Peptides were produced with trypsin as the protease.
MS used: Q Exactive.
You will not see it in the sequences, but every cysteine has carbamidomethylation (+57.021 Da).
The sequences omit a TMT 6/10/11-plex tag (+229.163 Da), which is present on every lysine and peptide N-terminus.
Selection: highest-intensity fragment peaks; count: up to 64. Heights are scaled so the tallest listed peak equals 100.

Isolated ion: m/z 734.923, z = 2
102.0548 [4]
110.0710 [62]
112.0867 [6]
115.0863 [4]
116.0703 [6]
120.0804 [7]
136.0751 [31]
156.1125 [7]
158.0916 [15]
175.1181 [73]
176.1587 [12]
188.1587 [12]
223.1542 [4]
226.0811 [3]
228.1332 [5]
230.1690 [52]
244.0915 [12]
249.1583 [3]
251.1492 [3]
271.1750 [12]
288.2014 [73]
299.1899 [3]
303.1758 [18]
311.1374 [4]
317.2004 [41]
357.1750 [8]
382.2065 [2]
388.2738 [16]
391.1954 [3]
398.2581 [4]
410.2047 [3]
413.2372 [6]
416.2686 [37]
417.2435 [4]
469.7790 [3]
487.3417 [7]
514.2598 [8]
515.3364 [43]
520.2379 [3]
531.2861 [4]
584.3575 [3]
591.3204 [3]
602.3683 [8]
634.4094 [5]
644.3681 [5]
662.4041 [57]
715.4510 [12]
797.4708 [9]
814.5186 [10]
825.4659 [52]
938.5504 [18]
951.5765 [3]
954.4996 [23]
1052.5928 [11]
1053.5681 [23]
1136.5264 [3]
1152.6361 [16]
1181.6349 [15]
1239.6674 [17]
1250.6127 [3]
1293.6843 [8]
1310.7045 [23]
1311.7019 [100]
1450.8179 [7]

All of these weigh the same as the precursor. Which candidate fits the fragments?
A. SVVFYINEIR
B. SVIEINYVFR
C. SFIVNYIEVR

The peptide is SVVFYINEIR (A). Per candidate, the matched b and y ions number 16 for A, 5 for B and 3 for C.

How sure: very high, 99%
Labelled peaks:
- y1, 175.1181
- y2, 288.2014
- y3, 417.2435
- y4, 531.2861
- y5, 644.3681
- y7, 954.4996
- y8, 1053.5681
- y9, 1152.6361
- b1, 317.2004
- b2, 416.2686
- b3, 515.3364
- b4, 662.4041
- b5, 825.4659
- b6, 938.5504
- b7, 1052.5928
- b8, 1181.6349
- y1-NH3, 158.0916
- y2-NH3, 271.1750
- y4-NH3, 514.2598
- b2-H2O, 398.2581
- a2, 388.2738
- a3, 487.3417
- a4, 634.4094
- a5, 797.4708
- NE-H2O internal, 226.0811
- IN internal, 228.1332
- NE internal, 244.0915
- FY internal, 311.1374
- INE internal, 357.1750
- YIN internal, 391.1954
- VFY internal, 410.2047
- YINE internal, 520.2379
- imm. E, 102.0548
- imm. R-NH3, 112.0867
- imm. F, 120.0804
- imm. Y, 136.0751
- whole tag, 230.1690